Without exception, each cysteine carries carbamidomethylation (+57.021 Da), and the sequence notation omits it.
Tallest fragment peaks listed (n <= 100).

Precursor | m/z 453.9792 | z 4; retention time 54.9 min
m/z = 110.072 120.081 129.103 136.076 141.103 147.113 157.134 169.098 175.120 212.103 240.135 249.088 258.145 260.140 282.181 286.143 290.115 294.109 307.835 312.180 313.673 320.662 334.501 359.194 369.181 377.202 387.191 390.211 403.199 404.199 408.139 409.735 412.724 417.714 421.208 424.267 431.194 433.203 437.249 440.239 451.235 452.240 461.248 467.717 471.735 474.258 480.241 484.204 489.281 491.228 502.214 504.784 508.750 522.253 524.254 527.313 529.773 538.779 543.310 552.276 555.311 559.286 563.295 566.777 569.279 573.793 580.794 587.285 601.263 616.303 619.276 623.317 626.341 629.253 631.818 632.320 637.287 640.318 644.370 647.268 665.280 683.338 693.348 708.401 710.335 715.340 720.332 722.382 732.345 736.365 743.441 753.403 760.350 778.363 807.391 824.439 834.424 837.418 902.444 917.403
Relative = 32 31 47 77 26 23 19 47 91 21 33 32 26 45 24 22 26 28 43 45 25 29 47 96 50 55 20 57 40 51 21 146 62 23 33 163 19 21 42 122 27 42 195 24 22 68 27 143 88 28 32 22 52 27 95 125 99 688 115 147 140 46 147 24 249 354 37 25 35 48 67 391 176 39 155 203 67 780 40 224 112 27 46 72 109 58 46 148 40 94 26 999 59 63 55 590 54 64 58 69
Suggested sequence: EKEDYINPALAEQHR
ID confidence: almost certain
Molecular formula: C78H121N23O27; Error: +4.1 ppm; Intensity explained: 45%; Bond coverage: 13 of 14; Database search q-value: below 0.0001; Species: Toxoplasma gondii
What each peak is: 175.120 y_1, 312.180 y_2, 440.239 y_3, 569.279 y_4, 640.318 y_5, 320.662 y_5(2+), 753.403 y_6, 377.202 y_6(2+), 824.439 y_7, 412.724 y_7(2+), 461.248 y_8(2+), 307.835 y_8(3+), 258.145 b_2, 387.191 b_3, 502.214 b_4, 665.280 b_5, 778.363 b_6, 452.240 y_8-H2O(2+), 240.135 b_2-H2O, 369.181 b_3-H2O, 484.204 b_4-H2O, 647.268 b_5-H2O, 760.350 b_6-H2O, 359.194 a_3, 637.287 a_5, 141.103 int(PA-CO), 169.098 int(PA), 212.103 int(NP), 282.181 int(PAL), 408.139 int(EDY), 110.072 imm(H), 136.076 imm(Y)

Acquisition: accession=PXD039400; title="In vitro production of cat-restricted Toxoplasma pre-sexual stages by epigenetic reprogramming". Species in the dataset: Homo sapiens and Toxoplasma gondii RH. Experimental condition: strain: RH AP2XII-1 mAID / AP2XI-2 mAID; material: infected human foreskin fibroblast cells; genotype: AP2XII-1 and AP2XI-2 conditional double knockdown (auxin-inducible degron); treatment: indole-3-acetic acid (AP2 depletion); time: 48 h; medium: DMEM with 10% fetal bovine serum. Cleavage enzyme: trypsin. Acquisition was done on Q Exactive HF.